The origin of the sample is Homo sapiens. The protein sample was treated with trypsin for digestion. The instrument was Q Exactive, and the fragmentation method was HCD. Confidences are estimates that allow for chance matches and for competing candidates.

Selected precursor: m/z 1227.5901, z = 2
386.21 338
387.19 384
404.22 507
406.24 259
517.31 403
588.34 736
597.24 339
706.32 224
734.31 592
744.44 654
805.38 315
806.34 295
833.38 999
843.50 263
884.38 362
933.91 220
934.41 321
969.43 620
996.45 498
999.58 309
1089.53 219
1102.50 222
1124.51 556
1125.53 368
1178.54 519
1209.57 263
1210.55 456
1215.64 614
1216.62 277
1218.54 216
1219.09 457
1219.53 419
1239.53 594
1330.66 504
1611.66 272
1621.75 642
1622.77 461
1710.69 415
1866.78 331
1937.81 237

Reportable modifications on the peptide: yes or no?
Modified: yes (carbamidomethylation on C4 and deamidation on N10).

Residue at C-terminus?
It is lysine (K).

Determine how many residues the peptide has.
It contains 21 residues.

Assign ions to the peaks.
y3-H2O = 386.21, y3-NH3 = 387.19, y3 = 404.22, y4 = 517.31, y5 = 588.34, b5 = 597.24, a6 = 706.32, b6 = 734.31, y7 = 744.44, a7 = 805.38, b13 2+ = 806.34, b7 = 833.38, y8 = 843.50, b15 2+ = 884.38, b16 2+ = 933.91, b16 2+ 13C = 934.41, b17 2+ = 969.43, b8 = 996.45, y19 2+ = 1102.50, b9 = 1124.51, y11 = 1215.64, prec-NH3 2+ = 1219.09, b10 = 1239.53, y12 = 1330.66, b13 = 1611.66, y14 = 1621.75, b14 = 1710.69, b16 = 1866.78, b17 = 1937.81

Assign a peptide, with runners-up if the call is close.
{"HIDC[Carbamidomethyl]AHVYQN[Deamidated]ENEVGVAIQEK": 0.95}

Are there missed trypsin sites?
The peptide contains none.

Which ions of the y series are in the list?
y3, y4, y5, y7, y8, y11, y12, y14 and y19.

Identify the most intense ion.
Ion: b7. m/z: 833.38. Corresponds to the first 7 residues (HIDCAHV), charge 1+.

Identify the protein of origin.
Aldo-keto reductase family 1 member B1 (AKR1B1, P15121), residues 42 to 62.